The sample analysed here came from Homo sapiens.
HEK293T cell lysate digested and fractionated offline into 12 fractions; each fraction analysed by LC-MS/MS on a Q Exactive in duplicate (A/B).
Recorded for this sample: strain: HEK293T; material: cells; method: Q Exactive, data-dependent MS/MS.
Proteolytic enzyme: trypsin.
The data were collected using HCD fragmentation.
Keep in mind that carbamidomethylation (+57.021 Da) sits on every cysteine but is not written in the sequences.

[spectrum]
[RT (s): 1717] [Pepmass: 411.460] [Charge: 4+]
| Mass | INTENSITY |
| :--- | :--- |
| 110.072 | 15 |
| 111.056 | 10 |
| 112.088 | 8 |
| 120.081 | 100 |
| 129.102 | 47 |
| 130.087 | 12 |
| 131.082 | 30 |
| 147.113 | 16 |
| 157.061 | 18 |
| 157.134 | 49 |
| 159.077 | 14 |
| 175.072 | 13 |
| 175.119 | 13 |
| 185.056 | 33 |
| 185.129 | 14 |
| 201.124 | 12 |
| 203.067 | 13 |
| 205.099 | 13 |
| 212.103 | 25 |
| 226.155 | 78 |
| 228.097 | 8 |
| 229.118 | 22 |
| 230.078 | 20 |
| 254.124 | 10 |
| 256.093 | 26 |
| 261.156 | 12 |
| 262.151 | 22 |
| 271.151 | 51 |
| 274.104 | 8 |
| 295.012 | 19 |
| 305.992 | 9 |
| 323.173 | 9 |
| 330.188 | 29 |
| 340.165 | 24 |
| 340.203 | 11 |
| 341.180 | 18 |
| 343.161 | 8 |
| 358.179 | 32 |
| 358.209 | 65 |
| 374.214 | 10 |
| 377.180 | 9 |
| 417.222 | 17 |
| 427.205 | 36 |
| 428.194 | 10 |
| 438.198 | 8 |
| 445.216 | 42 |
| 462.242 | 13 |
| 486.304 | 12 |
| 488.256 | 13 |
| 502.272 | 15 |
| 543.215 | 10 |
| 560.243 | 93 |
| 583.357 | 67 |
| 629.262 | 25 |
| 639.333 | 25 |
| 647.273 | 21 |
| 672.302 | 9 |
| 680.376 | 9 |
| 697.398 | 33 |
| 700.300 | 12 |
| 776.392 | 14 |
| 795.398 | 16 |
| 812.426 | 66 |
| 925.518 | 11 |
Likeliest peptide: RNSSDSAIDNPKPNK
P(correct): 0.99
Formula: C66H111N23O26
Calculated monoisotopic mass: 1641.8071 Da
Share of listed intensity explained: 73%
Backbone bonds with an ion: 12 of 14
From protein: Transcriptional regulator ATRX (ATRX, P46100)
Protein positions: 701-715
Protein's organism: Homo sapiens
Neutral mass: 1641.811 Da
Interpreted peaks: b5 560.243, internal PK 226.155, y5 583.357, y7 812.426, y3 358.209, b2 271.151, internal AI-CO 157.134, y1-H2O 129.102, b4 445.216, b4-H2O 427.205, y6 697.398, internal SD-H2O 185.056, y2^2+ 131.082, a3 330.188, internal DSA-H2O 256.093, b6-H2O 629.262, internal NP 212.103, internal ID 229.118, b6 647.273, internal DN 230.078, internal SS-H2O 157.061, y3-NH3 341.180, a4 417.222, y7-NH3 795.398, y1 147.113, internal SA 159.077, internal AI 185.129, internal SS 175.072, internal SD 203.067, y2 261.156, internal ID-CO 201.124, y1-NH3 130.087, b7-H2O 700.300, y4 486.304, y8 925.518, b2-NH3 254.124, b5-NH3 543.215, y6-NH3 680.376, internal DSA 274.104, internal IDN 343.161, imm. R-NH3 112.088